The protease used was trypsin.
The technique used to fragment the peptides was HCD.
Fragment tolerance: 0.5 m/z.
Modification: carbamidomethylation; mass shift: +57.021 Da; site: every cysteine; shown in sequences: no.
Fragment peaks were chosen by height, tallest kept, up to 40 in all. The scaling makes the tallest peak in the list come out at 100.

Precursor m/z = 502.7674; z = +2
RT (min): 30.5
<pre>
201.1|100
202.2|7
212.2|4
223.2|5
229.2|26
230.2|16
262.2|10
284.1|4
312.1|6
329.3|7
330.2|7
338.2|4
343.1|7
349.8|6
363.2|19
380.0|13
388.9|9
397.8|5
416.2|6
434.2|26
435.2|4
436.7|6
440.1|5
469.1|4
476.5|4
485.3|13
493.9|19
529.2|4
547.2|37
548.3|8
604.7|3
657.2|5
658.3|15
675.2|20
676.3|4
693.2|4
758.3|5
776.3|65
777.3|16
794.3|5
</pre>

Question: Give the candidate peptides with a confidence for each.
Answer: DLTQLATDK (prob. 0.99)

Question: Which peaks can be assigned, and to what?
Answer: 201.1 a2; 229.2 b2; 262.2 y2; 312.1 b3-H2O; 338.2 y6^2; 363.2 y3; 380.0 y7-H2O^2; 388.9 y7^2; 416.2 y4-H2O; 434.2 y4; 435.2 y4 iso1; 440.1 b4-H2O; 493.9 precursor-H2O^2; 529.2 y5-H2O; 547.2 y5; 548.3 y5 iso1; 658.3 y6-NH3; 675.2 y6; 676.3 y6 iso1; 758.3 y7-H2O; 776.3 y7; 777.3 y7 iso1

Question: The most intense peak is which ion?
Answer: That's a2 at m/z 201.1, in other words the first 2 residues (DL), charge 1+, minus CO.

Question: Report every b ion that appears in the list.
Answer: b2.